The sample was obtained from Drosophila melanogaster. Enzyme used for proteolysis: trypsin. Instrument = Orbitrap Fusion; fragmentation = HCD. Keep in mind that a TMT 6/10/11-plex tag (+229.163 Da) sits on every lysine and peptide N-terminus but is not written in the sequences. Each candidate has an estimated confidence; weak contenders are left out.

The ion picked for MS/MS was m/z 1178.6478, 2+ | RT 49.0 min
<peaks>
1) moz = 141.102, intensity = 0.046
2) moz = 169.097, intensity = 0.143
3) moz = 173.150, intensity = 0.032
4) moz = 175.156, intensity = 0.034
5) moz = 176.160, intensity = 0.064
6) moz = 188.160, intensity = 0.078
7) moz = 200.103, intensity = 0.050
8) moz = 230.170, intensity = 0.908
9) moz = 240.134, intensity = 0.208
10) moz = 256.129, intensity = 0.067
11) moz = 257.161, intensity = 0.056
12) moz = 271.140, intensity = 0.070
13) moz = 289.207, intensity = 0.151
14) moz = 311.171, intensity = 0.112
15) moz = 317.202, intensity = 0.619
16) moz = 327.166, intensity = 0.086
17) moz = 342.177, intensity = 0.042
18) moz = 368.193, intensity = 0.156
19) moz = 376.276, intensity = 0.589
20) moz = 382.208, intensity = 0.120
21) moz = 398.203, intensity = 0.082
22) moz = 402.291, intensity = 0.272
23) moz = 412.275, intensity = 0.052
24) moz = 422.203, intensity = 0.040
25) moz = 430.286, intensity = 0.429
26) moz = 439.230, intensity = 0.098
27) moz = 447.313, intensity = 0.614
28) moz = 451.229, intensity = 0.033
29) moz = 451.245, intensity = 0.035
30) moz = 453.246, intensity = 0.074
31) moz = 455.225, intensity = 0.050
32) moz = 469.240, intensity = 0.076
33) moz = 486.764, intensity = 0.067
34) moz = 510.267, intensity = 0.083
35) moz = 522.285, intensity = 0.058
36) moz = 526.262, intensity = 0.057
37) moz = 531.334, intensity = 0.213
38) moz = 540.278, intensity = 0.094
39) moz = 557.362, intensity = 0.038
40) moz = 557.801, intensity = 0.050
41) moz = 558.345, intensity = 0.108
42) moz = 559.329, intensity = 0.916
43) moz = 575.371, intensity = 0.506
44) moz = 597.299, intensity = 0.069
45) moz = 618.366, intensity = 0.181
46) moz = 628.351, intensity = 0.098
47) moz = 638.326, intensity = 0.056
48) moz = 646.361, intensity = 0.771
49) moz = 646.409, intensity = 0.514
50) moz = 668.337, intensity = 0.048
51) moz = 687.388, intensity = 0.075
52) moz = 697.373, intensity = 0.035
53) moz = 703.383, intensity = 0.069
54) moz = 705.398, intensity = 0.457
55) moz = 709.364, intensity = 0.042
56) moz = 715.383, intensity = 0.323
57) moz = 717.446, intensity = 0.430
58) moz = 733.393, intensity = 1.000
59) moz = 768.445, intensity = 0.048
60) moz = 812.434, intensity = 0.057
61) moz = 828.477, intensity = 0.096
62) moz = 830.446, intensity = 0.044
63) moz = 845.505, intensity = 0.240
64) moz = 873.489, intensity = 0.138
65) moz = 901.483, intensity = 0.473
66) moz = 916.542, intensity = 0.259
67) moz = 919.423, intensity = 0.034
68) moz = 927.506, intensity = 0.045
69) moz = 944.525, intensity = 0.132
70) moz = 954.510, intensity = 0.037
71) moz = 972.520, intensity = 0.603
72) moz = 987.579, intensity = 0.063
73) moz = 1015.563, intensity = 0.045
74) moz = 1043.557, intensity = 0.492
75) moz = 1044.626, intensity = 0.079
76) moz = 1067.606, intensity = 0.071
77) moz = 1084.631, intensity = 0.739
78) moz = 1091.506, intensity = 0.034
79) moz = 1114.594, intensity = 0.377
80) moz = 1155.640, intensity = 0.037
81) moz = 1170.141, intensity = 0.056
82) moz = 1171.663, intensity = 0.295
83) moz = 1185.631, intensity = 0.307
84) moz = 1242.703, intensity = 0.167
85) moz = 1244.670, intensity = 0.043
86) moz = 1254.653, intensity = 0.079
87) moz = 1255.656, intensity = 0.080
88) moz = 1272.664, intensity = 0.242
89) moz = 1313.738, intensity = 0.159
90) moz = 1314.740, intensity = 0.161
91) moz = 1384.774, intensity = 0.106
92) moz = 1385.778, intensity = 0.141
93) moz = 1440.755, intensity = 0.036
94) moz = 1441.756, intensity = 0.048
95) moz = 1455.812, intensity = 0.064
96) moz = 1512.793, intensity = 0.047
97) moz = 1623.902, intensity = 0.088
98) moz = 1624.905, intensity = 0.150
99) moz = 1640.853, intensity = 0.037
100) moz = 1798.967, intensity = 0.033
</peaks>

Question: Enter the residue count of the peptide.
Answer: 21 residues long.

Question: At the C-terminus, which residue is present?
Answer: Lysine (K).

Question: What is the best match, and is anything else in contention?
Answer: SIESSPAAAAASPAAQAAQAK
Chance of being right: 0.99

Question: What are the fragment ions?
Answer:
- 141.102: int. PA-CO
- 169.097: int. PA
- 200.103: int. AQ
- 230.170: intact tag
- 240.134: int. PAA
- 256.129: int. SPA
- 271.140: int. AAQ
- 289.207: a1
- 311.171: int. PAAA
- 317.202: b1
- 327.166: int. SPAA
- 342.177: int. AAQA
- 368.193: int. PAAQ
- 376.276: y1
- 382.208: int. PAAAA
- 402.291: a2
- 412.275: b2-H2O
- 430.286: b2
- 439.230: int. PAAQA
- 447.313: y2
- 453.246: int. PAAAAA
- 510.267: int. PAAQAA
- 531.334: a3
- 557.362: y3-H2O
- 558.345: y3-NH3
- 559.329: b3
- 575.371: y3
- 618.366: a4
- 628.351: b4-H2O
- 646.361: b4
- 646.409: y4
- 705.398: a5
- 715.383: b5-H2O
- 717.446: y5
- 733.393: b5
- 812.434: b6-H2O
- 828.477: y6-NH3
- 830.446: b6
- 845.505: y6
- 873.489: a7
- 901.483: b7
- 916.542: y7
- 944.525: a8
- 954.510: b8-H2O
- 972.520: b8
- 987.579: y8
- 1015.563: a9
- 1043.557: b9
- 1067.606: y9-NH3
- 1084.631: y9
- 1114.594: b10
- 1170.141: parent-NH3++
- 1171.663: y10
- 1185.631: b11
- 1242.703: y11
- 1244.670: a12
- 1254.653: b12-H2O
- 1255.656: b12-H2O 13C
- 1272.664: b12
- 1313.738: y12
- 1314.740: y12 13C
- 1384.774: y13
- 1385.778: y13 13C
- 1440.755: b14
- 1441.756: b14 13C
- 1455.812: y14
- 1623.902: y16
- 1624.905: y16 13C